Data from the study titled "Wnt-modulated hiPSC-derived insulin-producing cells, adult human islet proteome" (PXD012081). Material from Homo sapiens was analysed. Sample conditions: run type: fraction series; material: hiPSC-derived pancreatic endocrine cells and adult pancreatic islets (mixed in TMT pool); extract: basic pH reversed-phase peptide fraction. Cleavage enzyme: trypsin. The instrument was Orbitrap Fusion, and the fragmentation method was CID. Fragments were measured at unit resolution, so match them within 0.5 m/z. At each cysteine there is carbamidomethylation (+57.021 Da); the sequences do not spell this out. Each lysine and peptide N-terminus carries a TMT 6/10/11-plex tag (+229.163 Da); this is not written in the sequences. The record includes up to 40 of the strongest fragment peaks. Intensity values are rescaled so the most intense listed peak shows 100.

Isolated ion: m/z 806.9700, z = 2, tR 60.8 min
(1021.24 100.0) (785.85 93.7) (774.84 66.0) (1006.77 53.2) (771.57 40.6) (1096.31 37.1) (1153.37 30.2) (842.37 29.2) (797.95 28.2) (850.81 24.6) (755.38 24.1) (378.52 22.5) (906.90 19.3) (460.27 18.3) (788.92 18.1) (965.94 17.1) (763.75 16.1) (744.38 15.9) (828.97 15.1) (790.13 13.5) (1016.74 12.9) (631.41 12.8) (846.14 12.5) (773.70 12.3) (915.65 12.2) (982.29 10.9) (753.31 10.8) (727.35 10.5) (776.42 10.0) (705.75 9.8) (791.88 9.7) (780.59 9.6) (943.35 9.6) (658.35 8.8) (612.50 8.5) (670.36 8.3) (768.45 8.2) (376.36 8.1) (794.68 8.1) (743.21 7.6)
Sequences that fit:
1) TEPLTPNPASK, probability 0.99
Chemical formula: C66[13C]8H123N15[15N]2O22
Monoisotopic mass: 1611.9238 Da
Cleavages seen: 5 of 10
Residues the ladder does not order: T1-E2, P3-L4, P6-N7, P8-S10
What each peak is:
  771.57 b5
  1153.37 y9
  842.37 y6
  797.95 prec-H2O^2
  460.27 b2
  631.41 y4
  753.31 b5-H2O
  727.35 y5-H2O
  943.35 y7
  670.36 b4
  376.36 y1
  743.21 a5